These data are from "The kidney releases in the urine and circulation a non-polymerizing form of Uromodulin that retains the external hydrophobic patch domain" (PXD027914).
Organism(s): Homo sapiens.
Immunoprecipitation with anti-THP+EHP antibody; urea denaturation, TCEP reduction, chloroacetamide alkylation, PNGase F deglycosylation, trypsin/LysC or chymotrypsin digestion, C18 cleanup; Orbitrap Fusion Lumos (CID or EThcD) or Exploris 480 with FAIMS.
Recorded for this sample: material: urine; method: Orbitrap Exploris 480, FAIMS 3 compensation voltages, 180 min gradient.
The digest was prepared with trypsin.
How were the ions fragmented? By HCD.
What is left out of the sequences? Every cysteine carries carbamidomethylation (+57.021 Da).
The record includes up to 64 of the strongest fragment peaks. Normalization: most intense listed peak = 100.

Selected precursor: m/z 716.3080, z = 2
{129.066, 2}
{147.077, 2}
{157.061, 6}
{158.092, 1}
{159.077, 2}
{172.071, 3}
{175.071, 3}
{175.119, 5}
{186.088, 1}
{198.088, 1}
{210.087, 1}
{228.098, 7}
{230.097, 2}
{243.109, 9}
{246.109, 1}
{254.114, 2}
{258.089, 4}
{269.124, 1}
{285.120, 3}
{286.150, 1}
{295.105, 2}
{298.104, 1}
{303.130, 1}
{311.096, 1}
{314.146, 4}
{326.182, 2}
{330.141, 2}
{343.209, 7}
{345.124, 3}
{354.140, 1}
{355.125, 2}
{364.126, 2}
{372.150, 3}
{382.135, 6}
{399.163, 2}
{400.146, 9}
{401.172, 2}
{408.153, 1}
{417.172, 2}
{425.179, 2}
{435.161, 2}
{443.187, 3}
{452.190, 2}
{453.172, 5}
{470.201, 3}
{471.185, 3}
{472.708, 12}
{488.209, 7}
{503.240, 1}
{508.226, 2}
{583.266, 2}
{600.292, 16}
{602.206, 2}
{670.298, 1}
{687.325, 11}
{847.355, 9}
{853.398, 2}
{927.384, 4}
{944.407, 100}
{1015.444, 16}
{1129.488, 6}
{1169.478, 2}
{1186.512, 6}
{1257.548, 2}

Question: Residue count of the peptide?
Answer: Number of residues: 14.

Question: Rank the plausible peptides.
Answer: SSAGNAPCSPCPAR
Confidence: confident
Not ruled out: -

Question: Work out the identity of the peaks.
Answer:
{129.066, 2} internal-AG
{147.077, 2} a2
{157.061, 6} b2-H2O
{158.092, 1} y1-NH3
{159.077, 2} internal-SA
{172.071, 3} internal-GN
{175.071, 3} b2
{175.119, 5} y1
{186.088, 1} internal-NA
{198.088, 1} unknown
{210.087, 1} unknown
{228.098, 7} b3-H2O
{230.097, 2} internal-PC-CO
{243.109, 9} internal-AGN
{246.109, 1} b3
{254.114, 2} unknown
{258.089, 4} internal-PC
{269.124, 1} unknown
{285.120, 3} b4-H2O
{286.150, 1} unknown
{295.105, 2} unknown
{298.104, 1} unknown
{303.130, 1} b4
{311.096, 1} unknown
{314.146, 4} internal-AGNA
{326.182, 2} y3-NH3
{330.141, 2} internal-SAGN
{343.209, 7} y3
{345.124, 3} internal-PCS
{354.140, 1} unknown
{355.125, 2} unknown
{364.126, 2} unknown
{372.150, 3} unknown
{382.135, 6} unknown
{399.163, 2} b5-H2O
{400.146, 9} b5-NH3
{401.172, 2} unknown
{408.153, 1} unknown
{417.172, 2} b5
{425.179, 2} unknown
{435.161, 2} unknown
{443.187, 3} unknown
{452.190, 2} unknown
{453.172, 5} unknown
{470.201, 3} b6-H2O
{471.185, 3} b6-NH3
{472.708, 12} y8^2+
{488.209, 7} b6
{503.240, 1} y4
{508.226, 2} y9^2+
{583.266, 2} y5-NH3
{600.292, 16} y5
{602.206, 2} internal-PCSPC
{670.298, 1} y6-NH3
{687.325, 11} y6
{847.355, 9} y7
{853.398, 2} unknown
{927.384, 4} y8-NH3
{944.407, 100} y8
{1015.444, 16} y9
{1129.488, 6} y10
{1169.478, 2} y11-NH3
{1186.512, 6} y11
{1257.548, 2} y12

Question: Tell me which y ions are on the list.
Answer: y1, y3, y4, y5, y6, y7, y8, y9, y10, y11 and y12.

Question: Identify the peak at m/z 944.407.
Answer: m/z 944.407 is identified as y8, representing the last 8 residues (PCSPCPAR), charge 1+.

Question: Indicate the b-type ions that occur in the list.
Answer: b2, b3, b4, b5 and b6.

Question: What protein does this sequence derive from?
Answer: Ephrin type-B receptor 6 (EPHB6, O15197), residues 324 to 337.